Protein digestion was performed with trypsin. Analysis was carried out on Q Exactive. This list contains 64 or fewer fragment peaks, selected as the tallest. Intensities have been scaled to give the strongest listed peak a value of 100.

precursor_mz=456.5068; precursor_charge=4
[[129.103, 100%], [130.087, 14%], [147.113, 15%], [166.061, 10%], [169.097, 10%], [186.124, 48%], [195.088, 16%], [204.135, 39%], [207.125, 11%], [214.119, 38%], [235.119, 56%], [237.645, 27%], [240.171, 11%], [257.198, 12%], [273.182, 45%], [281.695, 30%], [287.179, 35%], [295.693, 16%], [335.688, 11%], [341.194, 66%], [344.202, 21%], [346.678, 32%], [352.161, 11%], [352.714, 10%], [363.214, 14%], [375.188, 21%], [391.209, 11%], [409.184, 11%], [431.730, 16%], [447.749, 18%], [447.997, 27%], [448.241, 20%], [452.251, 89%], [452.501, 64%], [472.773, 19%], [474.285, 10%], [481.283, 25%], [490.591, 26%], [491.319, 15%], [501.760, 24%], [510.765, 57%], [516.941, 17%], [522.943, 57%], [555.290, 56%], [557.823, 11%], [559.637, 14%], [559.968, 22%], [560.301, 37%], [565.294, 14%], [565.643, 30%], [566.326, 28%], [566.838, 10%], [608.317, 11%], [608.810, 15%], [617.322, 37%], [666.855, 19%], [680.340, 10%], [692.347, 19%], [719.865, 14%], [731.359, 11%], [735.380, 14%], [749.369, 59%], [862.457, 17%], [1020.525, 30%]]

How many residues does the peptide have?
The peptide is 17 residues long.

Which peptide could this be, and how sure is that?
KKPHVNVGTIGHVDHGK
Conf.: 99%

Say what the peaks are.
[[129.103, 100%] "b2^2", [130.087, 14%] "y1-NH3", [147.113, 15%] "y1", [166.061, 10%] "?", [169.097, 10%] "?", [186.124, 48%] "y2-H2O", [195.088, 16%] "GH internal", [204.135, 39%] "y2", [207.125, 11%] "PH-CO internal", [214.119, 38%] "VN internal", [235.119, 56%] "PH internal", [237.645, 27%] "b4-NH3^2", [240.171, 11%] "b2-NH3", [257.198, 12%] "b2", [273.182, 45%] "?", [281.695, 30%] "?", [287.179, 35%] "b5-NH3^2", [295.693, 16%] "b5^2", [335.688, 11%] "?", [341.194, 66%] "y3", [344.202, 21%] "b6-NH3^2", [346.678, 32%] "y6^2", [352.161, 11%] "HVD internal", [352.714, 10%] "b6^2", [363.214, 14%] "KPH internal", [375.188, 21%] "y7^2", [391.209, 11%] "?", [409.184, 11%] "GHVD internal", [431.730, 16%] "y8^2", [447.749, 18%] "?", [447.997, 27%] "?", [448.241, 20%] "?", [452.251, 89%] "parent-NH3^4", [452.501, 64%] "parent-NH3^4 M+1", [472.773, 19%] "b9-NH3^2", [474.285, 10%] "b4-NH3", [481.283, 25%] "b9^2", [490.591, 26%] "y14^3", [491.319, 15%] "?", [501.760, 24%] "y10-H2O^2", [510.765, 57%] "y10^2", [516.941, 17%] "?", [522.943, 57%] "y15^3", [555.290, 56%] "y5", [557.823, 11%] "b11-NH3^2", [559.637, 14%] "b16^3", [559.968, 22%] "b16^3 M+1", [560.301, 37%] "y11^2", [565.294, 14%] "?", [565.643, 30%] "y16^3", [566.326, 28%] "?", [566.838, 10%] "?", [608.317, 11%] "y12-H2O^2", [608.810, 15%] "y12-NH3^2", [617.322, 37%] "y12^2", [666.855, 19%] "y13^2", [680.340, 10%] "?", [692.347, 19%] "y6", [719.865, 14%] "?", [731.359, 11%] "y7-H2O", [735.380, 14%] "y14^2", [749.369, 59%] "y7", [862.457, 17%] "y8", [1020.525, 30%] "y10"]